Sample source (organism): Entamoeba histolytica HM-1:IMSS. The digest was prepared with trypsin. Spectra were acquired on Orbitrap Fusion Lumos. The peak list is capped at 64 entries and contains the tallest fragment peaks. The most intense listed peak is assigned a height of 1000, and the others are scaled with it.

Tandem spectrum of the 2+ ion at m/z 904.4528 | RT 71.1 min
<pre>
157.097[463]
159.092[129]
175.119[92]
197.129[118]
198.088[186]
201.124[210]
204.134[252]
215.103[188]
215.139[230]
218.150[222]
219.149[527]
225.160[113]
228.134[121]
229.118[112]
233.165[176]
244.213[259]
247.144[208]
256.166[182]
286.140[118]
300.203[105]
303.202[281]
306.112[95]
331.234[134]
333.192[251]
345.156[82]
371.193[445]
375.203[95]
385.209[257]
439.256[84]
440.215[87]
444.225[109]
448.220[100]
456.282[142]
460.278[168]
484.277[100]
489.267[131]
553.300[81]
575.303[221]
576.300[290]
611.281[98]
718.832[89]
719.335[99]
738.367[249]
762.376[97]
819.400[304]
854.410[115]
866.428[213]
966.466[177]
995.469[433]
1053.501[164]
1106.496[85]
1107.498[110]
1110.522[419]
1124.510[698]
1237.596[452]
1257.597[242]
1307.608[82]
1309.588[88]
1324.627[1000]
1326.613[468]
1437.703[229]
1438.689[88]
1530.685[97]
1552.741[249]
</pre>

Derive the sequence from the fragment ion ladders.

The precursor appears at m/z 904.4528 with charge 2+; its neutral mass is 1806.891 Da.

y fragments, read from the C-terminus, starting with one water and one proton (19.018):
y2 218.150: +199.132 = a gap, perhaps A + K
y3 331.234: +113.084 = L/I
y4 460.278: +129.044 = E
y5 575.303: +115.025 = D
y6 738.367: +163.064 = Y
y7 866.428: +128.061 = Q
y8 995.469: +129.041 = E
y9 1124.510: +129.041 = E
y10 1237.596: +113.086 = L/I
y11 1324.627: +87.031 = S
y12 1437.703: +113.076 = L/I
y13 1552.741: +115.038 = D
From the final y ion to the full peptide (MH+): 255.16 = a gap, perhaps R + V

b series (read from the N-terminus; start 1.007, a proton):
b ion 157.097: +156.090 = a gap, perhaps R, or G + V
b ion 256.166: +99.069 = V
b ion 371.193: +115.027 = D
b ion 484.277: +113.084 = L/I

What the steps support is (156.090 Da)VDLSLEEQYDEL(199.132 Da); they leave the rest open. Mass does not tell L from I, so L stands for either.

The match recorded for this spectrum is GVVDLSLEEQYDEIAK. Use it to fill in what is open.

156.090 Da is GV, whose residues add up to 156.090.
199.132 Da is AK, whose residues add up to 199.132.
Peptide mass: 1806.889 Da (calculated).

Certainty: very strong
Matched peaks: y11 1324.627; y9 1124.510; b2 157.097; y10 1237.596; b4 371.193; y8 995.469; y13 1552.741; y6 738.367; y12 1437.703; y2 218.150; y5 575.303; y7 866.428; y2-NH3 201.124; int VD 215.103; b3 256.166; y4 460.278; b10-NH3 1053.501; a5 456.282; y3 331.234; int DL 229.118; y9-H2O 13C 1107.498; b5 484.277; y9-H2O 1106.496; y11-NH3 1307.608; b6-H2O 553.300